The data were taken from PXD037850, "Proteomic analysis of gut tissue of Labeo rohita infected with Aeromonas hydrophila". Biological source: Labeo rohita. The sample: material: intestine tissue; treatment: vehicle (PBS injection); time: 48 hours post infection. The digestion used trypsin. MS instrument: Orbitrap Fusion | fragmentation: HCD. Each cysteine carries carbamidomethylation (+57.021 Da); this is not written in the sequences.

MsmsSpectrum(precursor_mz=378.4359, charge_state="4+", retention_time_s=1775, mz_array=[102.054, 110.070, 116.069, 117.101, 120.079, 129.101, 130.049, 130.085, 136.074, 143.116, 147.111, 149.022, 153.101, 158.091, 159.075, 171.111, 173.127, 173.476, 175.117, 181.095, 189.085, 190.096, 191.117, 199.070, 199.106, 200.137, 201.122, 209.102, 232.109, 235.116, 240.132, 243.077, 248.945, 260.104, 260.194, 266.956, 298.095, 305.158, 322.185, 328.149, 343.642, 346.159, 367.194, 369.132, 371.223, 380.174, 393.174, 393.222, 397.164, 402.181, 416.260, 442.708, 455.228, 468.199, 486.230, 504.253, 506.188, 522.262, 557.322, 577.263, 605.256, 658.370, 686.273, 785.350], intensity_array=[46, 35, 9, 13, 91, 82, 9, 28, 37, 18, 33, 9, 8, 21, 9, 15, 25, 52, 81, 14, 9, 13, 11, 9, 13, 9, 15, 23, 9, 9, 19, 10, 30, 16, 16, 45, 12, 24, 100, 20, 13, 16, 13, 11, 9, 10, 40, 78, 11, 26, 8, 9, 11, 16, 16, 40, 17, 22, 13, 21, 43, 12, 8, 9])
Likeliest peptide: VCHAHPTVSEAFR
Estimated confidence: near certain
Elemental formula: C65H99N21O19S
Mass error: -0.1 ppm
Intensity explained: 61%
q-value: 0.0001
Neutral mass: 1509.714 Da
Marked peaks:
- 175.117: y(1) +R
- 322.185: y(2) +F
- 393.222: y(3) +A
- 522.262: y(4) +E
- 260.104: b(2) +VC
- 397.164: b(3) +H
- 468.199: b(4) +A
- 605.256: b(5) +H
- 402.181: b(7)++ +PT
- 158.091: y(1)-NH3
- 305.158: y(2)-NH3
- 504.253: y(4)-H2O
- 785.350: b(7)-H2O
- 393.174: b(7)-H2O++
- 442.708: b(8)-H2O++
- 486.230: b(9)-H2O++
- 232.109: a(2)
- 577.263: a(5)
- 171.111: int(PT-CO)
- 173.127: int(TV-CO)
- 181.095: int(PT-H2O)
- 199.106: int(PT)
- 201.122: int(TV)
- 209.102: int(HA)
- 235.116: int(HP)
- 298.095: int(CH)
- 346.159: int(HAH)
- 369.132: int(CHA)
- 506.188: int(CHAH)
- 102.054: imm. E
- 110.070: imm. H
- 120.079: imm. F